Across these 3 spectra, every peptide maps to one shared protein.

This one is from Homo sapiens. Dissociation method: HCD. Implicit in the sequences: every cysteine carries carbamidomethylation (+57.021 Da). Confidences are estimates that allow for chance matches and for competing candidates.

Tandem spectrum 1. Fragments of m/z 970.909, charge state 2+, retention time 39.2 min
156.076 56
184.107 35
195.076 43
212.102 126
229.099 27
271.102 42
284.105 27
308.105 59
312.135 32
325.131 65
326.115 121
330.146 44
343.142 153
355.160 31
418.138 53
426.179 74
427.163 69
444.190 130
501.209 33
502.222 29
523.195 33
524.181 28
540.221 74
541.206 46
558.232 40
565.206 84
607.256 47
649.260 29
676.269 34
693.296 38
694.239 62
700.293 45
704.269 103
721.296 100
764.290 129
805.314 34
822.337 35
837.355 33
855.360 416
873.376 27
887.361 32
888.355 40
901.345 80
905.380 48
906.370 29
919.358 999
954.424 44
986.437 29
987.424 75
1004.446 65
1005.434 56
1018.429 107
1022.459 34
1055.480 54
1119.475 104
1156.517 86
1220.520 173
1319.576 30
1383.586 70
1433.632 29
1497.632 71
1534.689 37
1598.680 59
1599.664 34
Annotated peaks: 156.076 [y1]; 184.107 [a2]; 195.076 [b2-NH3]; 212.102 [b2]; 229.099 [internal PM]; 271.102 [y2]; 312.135 [internal PMT-H2O]; 325.131 [b3-H2O]; 326.115 [b3-NH3]; 330.146 [internal PMT]; 343.142 [b3]; 355.160 [internal PQE]; 418.138 [y3]; 426.179 [b4-H2O]; 427.163 [b4-NH3]; 444.190 [b4]; 501.209 [y8-NH3 2+]; 540.221 [b5-H2O]; 541.206 [b5-NH3]; 558.232 [b5]; 565.206 [y4]; 607.256 [internal PMTNY]; 649.260 [internal PQEFM[Oxidation]]; 693.296 [a6]; 704.269 [b6-NH3]; 721.296 [b6]; 764.290 [internal PQEFM[Oxidation]D]; 805.314 [b7-NH3]; 822.337 [b7]; 855.360 [y7-CH4SO]; 901.345 [y7-H2O]; 905.380 [b8-H2O]; 906.370 [b8-NH3]; 919.358 [y7]; 954.424 [y8-CH4SO]; 1004.446 [b9-H2O]; 1005.434 [b9-NH3]; 1018.429 [y8]; 1022.459 [b9]; 1055.480 [y9-CH4SO]; 1119.475 [y9]; 1156.517 [y10-CH4SO]; 1220.520 [y10]; 1383.586 [y11]; 1433.632 [y12-CH4SO]; 1497.632 [y12]; 1598.680 [y13]
Candidate sequences: {"NPMTNYTTVPQEFM[Oxidation]DH": 0.99}

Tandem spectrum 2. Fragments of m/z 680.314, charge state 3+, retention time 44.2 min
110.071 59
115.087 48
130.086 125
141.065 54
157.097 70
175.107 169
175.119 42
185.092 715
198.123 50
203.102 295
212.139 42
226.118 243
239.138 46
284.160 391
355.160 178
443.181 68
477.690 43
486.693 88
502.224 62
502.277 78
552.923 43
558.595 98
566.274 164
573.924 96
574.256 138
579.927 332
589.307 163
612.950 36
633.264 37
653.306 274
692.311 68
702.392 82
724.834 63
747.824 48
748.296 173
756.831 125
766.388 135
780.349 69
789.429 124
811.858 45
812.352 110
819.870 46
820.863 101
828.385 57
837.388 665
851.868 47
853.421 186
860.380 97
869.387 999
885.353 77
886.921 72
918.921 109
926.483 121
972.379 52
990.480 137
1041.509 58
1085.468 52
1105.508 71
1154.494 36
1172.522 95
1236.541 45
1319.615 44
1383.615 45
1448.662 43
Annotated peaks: 110.071 [immonium H]; 175.107 [a2]; 175.119 [y1]; 185.092 [b2-H2O]; 198.123 [internal PQ-CO]; 203.102 [b2]; 226.118 [internal PQ]; 284.160 [b3-H2O]; 355.160 [internal PQE]; 502.277 [y4-CH4SO]; 566.274 [y4]; 579.927 [y14 3+]; 589.307 [y5-CH4SO]; 612.950 [y15 3+]; 633.264 [internal PQEFM]; 653.306 [y5]; 692.311 [y11 2+]; 702.392 [y6-CH4SO]; 724.834 [y12-CH4SO 2+]; 747.824 [y12-H2O 2+]; 748.296 [internal PQEFMD]; 756.831 [y12 2+]; 766.388 [y6]; 811.858 [y13-H2O 2+]; 812.352 [y13-NH3 2+]; 820.863 [y13 2+]; 837.388 [y14-CH4SO 2+]; 853.421 [y7]; 860.380 [y14-H2O 2+]; 869.387 [y14 2+]; 886.921 [y15-CH4SO 2+]; 918.921 [y15 2+]; 926.483 [y8-CH4SO]; 990.480 [y8]; 1041.509 [y9-CH4SO]; 1105.508 [y9]; 1236.541 [y10]; 1319.615 [y11-CH4SO]; 1383.615 [y11]; 1448.662 [y12-CH4SO]
Candidate sequences: {"TTVPQEFMDHSISPFM[Oxidation]R": 0.99}

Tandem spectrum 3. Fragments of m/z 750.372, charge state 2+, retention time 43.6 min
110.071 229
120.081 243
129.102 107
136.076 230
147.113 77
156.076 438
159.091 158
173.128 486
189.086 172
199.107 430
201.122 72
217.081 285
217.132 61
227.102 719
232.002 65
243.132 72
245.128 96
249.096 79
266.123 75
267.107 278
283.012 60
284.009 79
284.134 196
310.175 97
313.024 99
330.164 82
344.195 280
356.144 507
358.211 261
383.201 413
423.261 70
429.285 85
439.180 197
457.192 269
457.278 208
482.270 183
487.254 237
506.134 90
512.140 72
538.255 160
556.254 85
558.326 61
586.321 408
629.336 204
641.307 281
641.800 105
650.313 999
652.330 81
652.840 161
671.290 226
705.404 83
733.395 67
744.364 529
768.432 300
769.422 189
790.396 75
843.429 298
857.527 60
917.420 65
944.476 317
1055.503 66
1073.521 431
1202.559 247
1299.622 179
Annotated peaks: 110.071 [immonium H]; 120.081 [immonium F]; 156.076 [y1]; 173.128 [a2]; 199.107 [internal PE-CO]; 201.122 [b2]; 227.102 [internal PE]; 266.123 [y2-H2O]; 267.107 [y2-NH3]; 284.134 [y2]; 330.164 [internal ETV]; 356.144 [internal PEE]; 383.201 [y3]; 457.192 [internal PEET]; 482.270 [y4]; 538.255 [b5-H2O]; 556.254 [b5]; 629.336 [y5]; 641.307 [y11-H2O 2+]; 641.800 [y11-NH3 2+]; 650.313 [y11 2+]; 671.290 [internal PEETVD]; 744.364 [y6]; 843.429 [y7]; 944.476 [y8]; 1055.503 [y9-H2O]; 1073.521 [y9]; 1202.559 [y10]; 1299.622 [y11]
Candidate sequences: {"SLPEETVDFVVQH": 0.99}

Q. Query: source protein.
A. Sulfotransferase 1A1 (SULT1A1, P50225).

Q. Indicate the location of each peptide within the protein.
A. SLPEETVDFVVQH (214-226), NPMTNYTTVPQEFMDH (235-250), TTVPQEFMDHSISPFMR (241-257).

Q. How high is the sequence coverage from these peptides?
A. Covered residues: 36/295 (12%).